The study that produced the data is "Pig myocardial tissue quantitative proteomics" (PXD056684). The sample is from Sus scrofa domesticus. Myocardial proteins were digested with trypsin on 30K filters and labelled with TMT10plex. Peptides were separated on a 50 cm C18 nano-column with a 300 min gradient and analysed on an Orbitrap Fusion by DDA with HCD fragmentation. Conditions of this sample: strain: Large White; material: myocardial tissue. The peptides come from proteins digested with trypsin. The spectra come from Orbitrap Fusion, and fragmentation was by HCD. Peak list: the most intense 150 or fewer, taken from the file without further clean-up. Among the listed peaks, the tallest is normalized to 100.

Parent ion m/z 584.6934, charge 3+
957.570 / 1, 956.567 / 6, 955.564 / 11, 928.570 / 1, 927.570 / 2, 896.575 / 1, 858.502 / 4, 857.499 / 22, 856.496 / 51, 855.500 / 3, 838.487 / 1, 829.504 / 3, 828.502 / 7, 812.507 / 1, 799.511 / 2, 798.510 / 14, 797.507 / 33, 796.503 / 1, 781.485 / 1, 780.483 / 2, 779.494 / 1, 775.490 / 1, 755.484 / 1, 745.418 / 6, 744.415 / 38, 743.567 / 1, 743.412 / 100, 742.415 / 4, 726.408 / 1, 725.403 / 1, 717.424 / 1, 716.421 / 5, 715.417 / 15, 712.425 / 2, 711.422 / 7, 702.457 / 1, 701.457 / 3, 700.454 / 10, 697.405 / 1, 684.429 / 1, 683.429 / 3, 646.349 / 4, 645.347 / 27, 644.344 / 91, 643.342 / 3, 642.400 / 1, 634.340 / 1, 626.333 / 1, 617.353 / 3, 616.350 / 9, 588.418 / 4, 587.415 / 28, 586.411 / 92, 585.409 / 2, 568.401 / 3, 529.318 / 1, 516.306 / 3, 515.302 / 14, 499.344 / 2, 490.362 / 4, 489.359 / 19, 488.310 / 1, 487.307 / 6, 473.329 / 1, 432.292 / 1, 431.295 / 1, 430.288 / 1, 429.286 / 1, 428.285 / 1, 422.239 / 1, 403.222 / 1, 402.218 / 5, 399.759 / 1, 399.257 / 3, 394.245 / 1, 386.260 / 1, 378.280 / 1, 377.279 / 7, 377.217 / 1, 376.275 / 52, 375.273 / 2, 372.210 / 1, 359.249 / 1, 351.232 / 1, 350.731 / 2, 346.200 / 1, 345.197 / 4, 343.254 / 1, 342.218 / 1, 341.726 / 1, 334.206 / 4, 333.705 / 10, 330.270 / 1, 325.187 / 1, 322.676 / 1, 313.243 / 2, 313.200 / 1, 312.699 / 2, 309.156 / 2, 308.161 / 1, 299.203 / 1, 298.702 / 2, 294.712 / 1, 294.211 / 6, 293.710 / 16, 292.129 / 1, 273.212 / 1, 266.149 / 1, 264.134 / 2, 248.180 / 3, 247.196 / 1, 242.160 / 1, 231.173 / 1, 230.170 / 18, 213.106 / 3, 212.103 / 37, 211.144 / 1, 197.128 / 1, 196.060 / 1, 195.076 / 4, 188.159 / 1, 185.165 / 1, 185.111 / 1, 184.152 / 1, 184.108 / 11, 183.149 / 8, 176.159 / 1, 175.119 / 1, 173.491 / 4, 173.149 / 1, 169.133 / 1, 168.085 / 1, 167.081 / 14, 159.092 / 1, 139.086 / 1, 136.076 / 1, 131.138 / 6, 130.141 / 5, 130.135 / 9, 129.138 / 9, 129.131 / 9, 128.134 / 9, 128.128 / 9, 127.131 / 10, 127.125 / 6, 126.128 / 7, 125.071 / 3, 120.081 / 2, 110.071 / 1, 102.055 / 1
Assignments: y1+ at 376.275; y2+ at 489.359; y3+ at 586.411; y3++ at 293.710; y4+ at 700.454; y4++ at 350.731; y5+ at 797.507; y5++ at 399.257; y6+ at 896.575; b1+ at 345.197; b2+ at 402.218; b3+ at 515.302; b4+ at 644.344; b5+ at 743.412; b6+ at 856.496; b7+ at 955.564; y1-NH3+ at 359.249; y3-H2O+ at 568.401; y4-NH3+ at 683.429; y4-NH3++ at 342.218; y5-NH3+ at 780.483; b4-H2O+ at 626.333; b5-H2O+ at 725.403; b6-H2O+ at 838.487; a3+ at 487.307; a4+ at 616.350; a5+ at 715.417; a6+ at 828.502; a7+ at 927.570; int. VP-CO at 169.133; int. PI-CO at 183.149; int. PN-CO at 184.108; int. VP at 197.128; int. PI at 211.144; int. PN at 212.103; int. PNP at 309.156; int. NPI at 325.187; int. PNPI at 422.239; Imm-E at 102.055; intact tag at 230.170; tag reporter at 126.128; tag reporter at 127.125; tag reporter at 127.131; tag reporter at 128.128; tag reporter at 128.134; tag reporter at 129.131; tag reporter at 129.138; tag reporter at 130.135; tag reporter at 130.141; tag reporter at 131.138; int. PI-CO iso1 at 184.152; int. PN-CO iso1 at 185.111; int. PN iso1 at 213.106; intact tag iso1 at 231.173; y3++ iso1 at 294.211; y3++ iso2 at 294.712; b1+ iso1 at 346.200; y4++ iso1 at 351.232; y1+ iso1 at 377.279; y1+ iso2 at 378.280; y5++ iso1 at 399.759; b2+ iso1 at 403.222; a3+ iso1 at 488.310; y2+ iso1 at 490.362; b3+ iso1 at 516.306; y3+ iso1 at 587.415; y3+ iso2 at 588.418; a4+ iso1 at 617.353; b4+ iso1 at 645.347; b4+ iso2 at 646.349; y4-NH3+ iso1 at 684.429; y4+ iso1 at 701.457; y4+ iso2 at 702.457; a5+ iso1 at 716.421; a5+ iso2 at 717.424; b5-H2O+ iso1 at 726.408; b5+ iso1 at 744.415; b5+ iso2 at 745.418; y5-NH3+ iso1 at 781.485; y5+ iso1 at 798.510; y5+ iso2 at 799.511; a6+ iso1 at 829.504; b6+ iso1 at 857.499; b6+ iso2 at 858.502; a7+ iso1 at 928.570; b7+ iso1 at 956.567; b7+ iso2 at 957.570
Matches:
  [TMT6plex]-DGLEVIVPNPIK[TMT6plex]: firm
Chemical formula: C75[13C]8H140N16[15N]2O22
Theoretical neutral mass: 1751.0599 Da
Error: -0.9 ppm
Matched intensity: 89%
Backbone bonds with an ion: 11 of 11
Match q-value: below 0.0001
Neutral mass: 1751.058 Da
Stretches of unproven order: none